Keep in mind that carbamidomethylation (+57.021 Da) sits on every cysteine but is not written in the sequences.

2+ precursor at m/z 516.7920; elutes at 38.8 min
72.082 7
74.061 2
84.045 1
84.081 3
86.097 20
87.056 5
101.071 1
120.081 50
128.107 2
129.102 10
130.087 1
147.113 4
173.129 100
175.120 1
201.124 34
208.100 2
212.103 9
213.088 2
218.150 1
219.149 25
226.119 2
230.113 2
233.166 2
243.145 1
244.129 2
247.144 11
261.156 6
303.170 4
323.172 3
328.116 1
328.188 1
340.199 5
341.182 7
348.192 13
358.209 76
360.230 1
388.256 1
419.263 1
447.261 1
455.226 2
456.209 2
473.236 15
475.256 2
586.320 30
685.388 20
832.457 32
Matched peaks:
- 147.113: y1
- 261.156: y2
- 358.209: y3
- 473.236: y4
- 586.320: y5
- 685.388: y6
- 832.457: y7
- 201.124: b2
- 348.192: b3
- 447.261: b4
- 129.102: y1-H2O
- 130.087: y1-NH3
- 243.145: y2-H2O
- 244.129: y2-NH3
- 340.199: y3-H2O
- 341.182: y3-NH3
- 455.226: y4-H2O
- 456.209: y4-NH3
- 173.129: a2
- 419.263: a4
- 212.103: internal PN
- 213.088: internal DP
- 219.149: internal FV-CO
- 247.144: internal FV
- 328.188: internal VID
- 360.230: internal LFV
- 475.256: internal FVID
- 72.082: Imm-V
- 84.081: Imm-K-NH3
- 86.097: Imm-L/I
- 87.056: Imm-N
- 120.081: Imm-F
Candidates, best first:
1) SLFVIDPNK: 99%
PTMs: none
Chemical formula: C48H77N11O14
Theoretical neutral mass: 1031.5651 Da
Error: +4.2 ppm
Share of listed intensity explained: 95%
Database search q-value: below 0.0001
Stretches of unproven order: S1-L2

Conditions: Sampled organism(s): Burkholderia sp. H5.7(2011). Experimental condition: strain: SRS-46; genome: SAMN08567954; material: cells; treatment: untreated (no uranium); dose: 0 µM uranium; time: 1 day; medium: 4 M medium with 0.04% yeast extract. Peptides were generated by digestion with trypsin. Acquisition was done on Q Exactive.